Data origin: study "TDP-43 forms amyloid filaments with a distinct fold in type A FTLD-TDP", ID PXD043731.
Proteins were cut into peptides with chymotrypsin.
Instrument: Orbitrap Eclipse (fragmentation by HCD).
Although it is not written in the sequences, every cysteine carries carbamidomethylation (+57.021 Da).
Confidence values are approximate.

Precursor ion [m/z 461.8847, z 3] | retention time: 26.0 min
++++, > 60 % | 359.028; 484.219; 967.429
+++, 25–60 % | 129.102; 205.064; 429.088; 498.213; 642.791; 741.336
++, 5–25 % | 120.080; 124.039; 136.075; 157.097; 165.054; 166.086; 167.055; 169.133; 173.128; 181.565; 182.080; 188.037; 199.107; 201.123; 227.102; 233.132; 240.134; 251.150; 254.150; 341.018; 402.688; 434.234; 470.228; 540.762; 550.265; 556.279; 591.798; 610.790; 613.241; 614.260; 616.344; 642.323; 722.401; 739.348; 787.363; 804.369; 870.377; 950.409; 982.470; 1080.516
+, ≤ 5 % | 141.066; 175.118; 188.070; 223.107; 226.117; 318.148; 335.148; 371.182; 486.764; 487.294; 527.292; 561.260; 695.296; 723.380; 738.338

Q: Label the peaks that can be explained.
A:
  182.080 y1+
  498.213 y3+
  613.241 y4+
  741.336 y5+
  870.377 y6+
  967.429 y7+
  484.219 y7++
  1080.516 y8+
  540.762 y8++
  642.791 y10++
  157.097 b2+
  950.409 y7-NH3+
  610.790 y10-CH4SO++
  240.134 b3-CH4SO+
  982.470 b9-CH4SO+
  129.102 a2+
  199.107 int(PE-CO)
  205.064 int(GM(+15.99))
  227.102 int(PE)
  318.148 int(GM(+15.99)L)
  470.228 int(PEKD)
  136.075 Y immonium

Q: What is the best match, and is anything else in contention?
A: VGM(+15.99)LPEKDCRY (very high, 99%)